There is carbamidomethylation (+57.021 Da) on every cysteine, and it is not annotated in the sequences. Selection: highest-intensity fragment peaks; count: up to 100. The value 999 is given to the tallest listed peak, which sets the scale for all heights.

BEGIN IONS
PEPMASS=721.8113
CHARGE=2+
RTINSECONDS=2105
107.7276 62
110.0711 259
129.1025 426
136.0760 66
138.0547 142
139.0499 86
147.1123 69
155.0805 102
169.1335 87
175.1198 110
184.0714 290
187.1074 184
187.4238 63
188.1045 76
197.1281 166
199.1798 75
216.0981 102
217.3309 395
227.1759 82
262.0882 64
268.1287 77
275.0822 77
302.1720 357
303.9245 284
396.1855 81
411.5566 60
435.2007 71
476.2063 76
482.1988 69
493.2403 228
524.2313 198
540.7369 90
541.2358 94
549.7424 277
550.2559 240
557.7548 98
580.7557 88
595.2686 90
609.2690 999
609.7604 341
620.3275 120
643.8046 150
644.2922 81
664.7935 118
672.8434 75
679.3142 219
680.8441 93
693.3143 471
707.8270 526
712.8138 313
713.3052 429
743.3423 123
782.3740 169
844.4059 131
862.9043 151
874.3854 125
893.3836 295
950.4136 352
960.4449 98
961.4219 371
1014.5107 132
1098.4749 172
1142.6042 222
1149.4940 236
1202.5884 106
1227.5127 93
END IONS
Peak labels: [(175.1198, "y1"), (743.3423, "y5"), (874.3854, "y6"), (961.4219, "y7"), (1098.4749, "y8"), (549.7424, "y8++"), (1227.5127, "y9"), (664.7935, "y10++"), (216.0981, "b2"), (482.1988, "b4"), (540.7369, "y8-H2O++"), (541.2358, "y8-NH3++"), (188.1045, "a2"), (712.8138, "parent-H2O++"), (713.3052, "parent-NH3++"), (110.0711, "imm H"), (136.0760, "imm Y")]
Call: NTEHSMNYQYR 99%
PTMs: none; Elemental formula: C60H87N19O21S; Theoretical neutral mass: 1441.6045 Da; Backbone bonds with an ion: 7 of 10; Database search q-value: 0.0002; From protein: Interleukin enhancer-binding factor 3 (Ilf3, Q9Z1X4); Location: 888-898; Taxon: Mus musculus

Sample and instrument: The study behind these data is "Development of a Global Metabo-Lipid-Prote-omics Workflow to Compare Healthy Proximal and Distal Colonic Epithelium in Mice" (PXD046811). Source organism: Mus musculus. The sample: genotype: wild type; health: healthy. Digestion: trypsin. Fragmentation was carried out by HCD, with Q Exactive HF-X as the instrument.